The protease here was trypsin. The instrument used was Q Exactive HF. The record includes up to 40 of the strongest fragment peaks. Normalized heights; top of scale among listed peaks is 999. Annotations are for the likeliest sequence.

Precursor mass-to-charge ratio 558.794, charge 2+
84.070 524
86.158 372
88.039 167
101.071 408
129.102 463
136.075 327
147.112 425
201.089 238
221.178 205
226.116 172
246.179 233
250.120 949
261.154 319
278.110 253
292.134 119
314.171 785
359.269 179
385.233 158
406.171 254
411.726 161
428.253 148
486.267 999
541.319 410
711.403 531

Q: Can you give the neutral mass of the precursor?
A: A neutral mass of 1115.573 Da follows from (m/z − 1.00728) × 2.

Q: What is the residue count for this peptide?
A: 9 residues long.

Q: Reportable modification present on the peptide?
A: No modifications to list.

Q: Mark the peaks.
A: immonium Q at 101.071, y1-18 at 129.102, immonium Y at 136.075, y1 at 147.112, int. QP at 226.116, a2 at 250.120, y2 at 261.154, b2 at 278.110, b3 at 406.171, y7-17(2+) at 411.726, y4 at 486.267, y6 at 711.403

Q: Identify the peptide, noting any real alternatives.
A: NYQPKPQNK (99%)